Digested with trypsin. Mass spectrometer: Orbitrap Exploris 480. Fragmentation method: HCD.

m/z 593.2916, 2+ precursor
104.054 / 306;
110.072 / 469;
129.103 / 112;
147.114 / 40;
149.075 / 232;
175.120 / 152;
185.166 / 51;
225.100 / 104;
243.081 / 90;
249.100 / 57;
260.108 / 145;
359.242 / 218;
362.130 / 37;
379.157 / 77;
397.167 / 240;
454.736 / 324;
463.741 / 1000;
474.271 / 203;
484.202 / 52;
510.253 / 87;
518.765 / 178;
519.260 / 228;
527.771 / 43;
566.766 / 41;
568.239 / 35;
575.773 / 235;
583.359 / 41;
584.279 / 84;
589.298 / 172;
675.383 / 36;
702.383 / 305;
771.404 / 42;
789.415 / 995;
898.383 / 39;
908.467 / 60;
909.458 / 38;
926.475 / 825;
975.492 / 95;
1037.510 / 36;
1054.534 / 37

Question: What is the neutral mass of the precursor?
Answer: Mass (neutral) 1184.569 Da, computed as (m/z − 1.00728) × 2.

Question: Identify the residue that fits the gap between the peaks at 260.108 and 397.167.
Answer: Peak-to-peak difference 137.059; matches histidine (H), residue mass 137.059.

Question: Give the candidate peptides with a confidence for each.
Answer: MQHSLDDAIR, 99%

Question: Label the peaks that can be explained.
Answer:
104.054,immonium M
110.072,immonium H
175.120,y1
225.100,int(HS)
243.081,b2-NH3
260.108,b2
359.242,y3
379.157,b3-H2O
397.167,b3
454.736,y8-H2O++
463.741,y8++
474.271,y4
484.202,b4
518.765,y9-H2O++
519.260,y9-NH3++
527.771,y9++
589.298,y5
702.383,y6
771.404,y7-H2O
789.415,y7
898.383,b8
908.467,y8-H2O
926.475,y8
1037.510,y9-NH3
1054.534,y9

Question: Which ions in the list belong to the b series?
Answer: b2, b3, b4 and b8.